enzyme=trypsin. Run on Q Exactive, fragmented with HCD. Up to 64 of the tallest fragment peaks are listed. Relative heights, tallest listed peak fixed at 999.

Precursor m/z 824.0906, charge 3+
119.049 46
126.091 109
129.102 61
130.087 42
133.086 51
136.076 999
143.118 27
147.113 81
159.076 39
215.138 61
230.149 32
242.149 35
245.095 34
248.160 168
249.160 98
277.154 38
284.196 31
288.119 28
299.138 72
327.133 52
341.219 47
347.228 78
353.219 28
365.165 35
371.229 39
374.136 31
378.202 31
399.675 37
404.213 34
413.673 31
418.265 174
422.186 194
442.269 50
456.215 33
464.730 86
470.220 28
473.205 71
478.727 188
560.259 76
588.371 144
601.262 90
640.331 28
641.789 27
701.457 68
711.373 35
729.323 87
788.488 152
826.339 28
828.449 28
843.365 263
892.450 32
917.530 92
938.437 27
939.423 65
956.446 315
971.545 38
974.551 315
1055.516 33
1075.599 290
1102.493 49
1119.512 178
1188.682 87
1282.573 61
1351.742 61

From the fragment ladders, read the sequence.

Precursor neutral mass is 2469.250 Da (m/z 824.0906, charge state 3+).

y fragments, read from the C-terminus, starting with one water and one proton (19.018):
y1 147.113: +128.095 = K
y2 248.160: +101.047 = T
y3 347.228: +99.068 = V
y4 418.265: +71.037 = A
y 588.371: +170.106 = possibly A + V, or G + L/I
y 701.457: +113.086 = L/I
y 788.488: +87.031 = S
y 917.530: +129.042 = E
y 974.551: +57.021 = G
y 1075.599: +101.048 = T
y 1188.682: +113.083 = L/I
y 1351.742: +163.060 = Y
Taking the last y ion from MH+ leaves 1118.52 = a gap of unknown composition

b ladder, starting at 1.007 for a proton, read from the N-terminus:
b2 245.095: +244.088 = possibly D + E, or M(+15.99) + P
b3 374.136: +129.041 = E
b4 473.205: +99.069 = V
b5 601.262: +128.057 = Q
b6 729.323: +128.061 = Q
b7 843.365: +114.042 = N
b8 956.446: +113.081 = L/I
b9 1119.512: +163.066 = Y
b10 1282.573: +163.061 = Y

What the steps support is (244.088 Da)EVQQNLYYLTGESL(170.106 Da)AVTK; they leave the rest open. Each L may be isoleucine.

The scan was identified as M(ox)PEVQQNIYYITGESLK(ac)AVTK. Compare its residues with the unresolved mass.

244.088 Da is M(ox)P, whose residues add up to 244.088.
170.106 Da is K(ac), whose residues add up to 170.106.
The peptide's calculated mass is 2469.246 Da.

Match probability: 0.90
Peak labels: {"136.08": "Y immonium", "956.45": "b8", "974.55": "y9", "1075.60": "y10", "843.37": "b7", "1119.51": "b9", "418.27": "y4", "248.16": "y2", "788.49": "y7", "588.37": "y5", "126.09": "K(ac)-NH3 immonium", "249.16": "int(IY-CO)", "917.53": "y8", "601.26": "b5", "1188.68": "y11", "729.32": "b6", "147.11": "y1", "347.23": "y3", "299.14": "int(YY-CO)", "473.21": "b4", "701.46": "y6", "939.42": "b8-NH3", "1282.57": "b10", "215.14": "int(IT)", "1351.74": "y12", "129.10": "y1-H2O", "327.13": "int(YY)", "442.27": "int(SLK(ac)A)", "1102.49": "b9-NH3", "341.22": "int(K(ac)AV)", "130.09": "y1-NH3", "159.08": "int(TG)", "371.23": "int(SLK(ac))", "277.15": "int(IY)", "242.15": "int(K(ac)A)", "245.10": "b2", "1055.52": "b9-CH4SO", "230.15": "y2-H2O", "892.45": "b8-CH4SO", "284.20": "int(LK(ac))", "378.20": "int(YIT)", "374.14": "b3", "288.12": "int(TGE)", "826.34": "b7-NH3", "353.22": "int(SLK(ac)-H2O)", "143.12": "K(ac) immonium", "938.44": "b8-H2O"}